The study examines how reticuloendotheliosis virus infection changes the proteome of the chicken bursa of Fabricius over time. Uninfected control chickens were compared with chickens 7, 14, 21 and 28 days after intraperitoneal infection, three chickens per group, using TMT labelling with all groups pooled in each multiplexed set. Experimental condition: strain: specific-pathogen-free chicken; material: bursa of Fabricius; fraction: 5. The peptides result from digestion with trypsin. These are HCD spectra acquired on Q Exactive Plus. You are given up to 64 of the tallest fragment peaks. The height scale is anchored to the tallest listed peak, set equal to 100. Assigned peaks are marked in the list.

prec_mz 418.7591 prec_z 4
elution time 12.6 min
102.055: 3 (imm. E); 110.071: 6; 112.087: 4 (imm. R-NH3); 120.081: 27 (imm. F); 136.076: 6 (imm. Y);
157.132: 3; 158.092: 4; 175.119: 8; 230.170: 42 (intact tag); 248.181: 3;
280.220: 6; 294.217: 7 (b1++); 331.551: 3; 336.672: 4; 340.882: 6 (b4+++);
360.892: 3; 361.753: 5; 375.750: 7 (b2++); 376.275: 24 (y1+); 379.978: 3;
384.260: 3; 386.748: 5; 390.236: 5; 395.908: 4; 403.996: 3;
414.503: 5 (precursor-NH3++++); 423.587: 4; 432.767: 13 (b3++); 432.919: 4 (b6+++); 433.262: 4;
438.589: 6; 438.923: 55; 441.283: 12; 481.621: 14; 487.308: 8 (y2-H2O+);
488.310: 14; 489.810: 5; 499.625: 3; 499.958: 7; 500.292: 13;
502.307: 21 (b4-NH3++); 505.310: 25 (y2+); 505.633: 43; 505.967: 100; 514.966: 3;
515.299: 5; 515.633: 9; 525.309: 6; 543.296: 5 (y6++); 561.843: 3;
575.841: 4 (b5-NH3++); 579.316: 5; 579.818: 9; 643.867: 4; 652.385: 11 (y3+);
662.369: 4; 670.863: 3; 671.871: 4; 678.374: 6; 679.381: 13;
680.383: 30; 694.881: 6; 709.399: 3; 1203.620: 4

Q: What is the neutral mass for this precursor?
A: 1671.007 Da, calculated as (m/z − 1.00728) × 4.

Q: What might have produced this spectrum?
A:
1. (tmt)-K(tmt)YNRFEK(tmt) | 99%

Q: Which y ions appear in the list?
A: y1, y2, y3 and y6.

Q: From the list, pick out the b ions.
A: b1, b2, b3, b4 and b6.

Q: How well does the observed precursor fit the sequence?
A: That is an error of -0.2 ppm, since the calculated m/z is 418.7592.

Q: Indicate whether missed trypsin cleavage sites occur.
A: 2 skipped, after K1 and R4.